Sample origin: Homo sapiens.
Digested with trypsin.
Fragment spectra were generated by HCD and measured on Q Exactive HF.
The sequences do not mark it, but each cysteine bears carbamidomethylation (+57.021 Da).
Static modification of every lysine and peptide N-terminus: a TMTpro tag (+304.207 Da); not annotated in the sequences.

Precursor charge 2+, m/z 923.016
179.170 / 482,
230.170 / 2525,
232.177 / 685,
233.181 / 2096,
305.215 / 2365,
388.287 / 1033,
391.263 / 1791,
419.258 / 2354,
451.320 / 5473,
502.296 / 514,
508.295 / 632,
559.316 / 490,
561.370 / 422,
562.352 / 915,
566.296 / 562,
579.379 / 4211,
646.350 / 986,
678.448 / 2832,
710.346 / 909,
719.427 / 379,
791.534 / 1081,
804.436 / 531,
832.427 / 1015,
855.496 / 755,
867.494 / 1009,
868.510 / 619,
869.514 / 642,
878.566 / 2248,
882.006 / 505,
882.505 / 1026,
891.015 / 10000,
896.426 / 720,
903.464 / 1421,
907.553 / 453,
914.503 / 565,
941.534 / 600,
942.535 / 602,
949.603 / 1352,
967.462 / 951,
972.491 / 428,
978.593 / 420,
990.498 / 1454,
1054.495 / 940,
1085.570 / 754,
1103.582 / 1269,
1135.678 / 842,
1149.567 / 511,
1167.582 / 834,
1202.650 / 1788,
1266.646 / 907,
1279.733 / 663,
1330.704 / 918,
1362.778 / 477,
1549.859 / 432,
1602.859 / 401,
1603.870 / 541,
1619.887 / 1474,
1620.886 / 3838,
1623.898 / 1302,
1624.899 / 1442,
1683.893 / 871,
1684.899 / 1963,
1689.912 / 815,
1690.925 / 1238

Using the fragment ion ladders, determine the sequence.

The neutral mass calculated from the precursor m/z 923.016 and charge 2+ is 1844.017 Da.

From a start of water plus a proton (19.018), the y ions read from the C-terminal end:
y1 451.320: +432.302 = K(+304.21)
y2 579.379: +128.059 = Q
y3 678.448: +99.069 = V
y4 791.534: +113.086 = L/I
y5 878.566: +87.032 = S
y6 949.603: +71.037 = A
y7 1135.678: +186.075 = W
y9 1279.733: +144.055 = maybe G + S; order not shown
Remainder from the last y ion to MH+: 565.29 = maybe C(+57.02) + T, or M(+15.99) + N, after taking off the terminal +304.21; order not shown

With a proton (1.007) as the starting point, the b ladder from the N-terminus reads:
b1 419.258: +418.251 = N with the terminal +304.21
b2 566.296: +147.038 = M(+15.99)
b4 710.346: +144.050 = maybe G + S; order not shown
b5 896.426: +186.080 = W
b6 967.462: +71.036 = A
b7 1054.495: +87.033 = S
b8 1167.582: +113.087 = L/I
b9 1266.646: +99.064 = V
Gap from the last b ion to MH+ - H2O: 560.37 = maybe K(+304.21) + Q; order not shown

Reading, N- to C-terminus: NM(+15.99)[gap 144.050]WASLVQK (unresolved stretches are given as masses). Each L may be isoleucine.

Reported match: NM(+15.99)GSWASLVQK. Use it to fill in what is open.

Gap 144.050 -> GS (144.053)
Total: 1844.011 Da calculated, 1844.017 Da from the precursor.

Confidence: 99%
Fragment assignments: intact tag at 305.215 | a1 at 391.263 | b1 at 419.258 | y1 at 451.320 | b2-CH4SO at 502.296 | b3-CH4SO at 559.316 | y2-H2O at 561.370 | y2-NH3 at 562.352 | b2 at 566.296 | y2 at 579.379 | b4-CH4SO at 646.350 | y3 at 678.448 | b4 at 710.346 | y4 at 791.534 | b5-CH4SO at 832.427 | y5 at 878.566 | parent-CH4SO 2+ at 891.015 | b5 at 896.426 | b6-CH4SO at 903.464 | parent-NH3 2+ at 914.503 | y6 at 949.603 | b6 at 967.462 | b7-CH4SO at 990.498 | b7 at 1054.495 | b8-CH4SO at 1103.582 | y7 at 1135.678 | b8-H2O at 1149.567 | b8 at 1167.582 | b9-CH4SO at 1202.650 | b9 at 1266.646 | y9 at 1279.733 | b10-CH4SO at 1330.704 | y10-CH4SO at 1362.778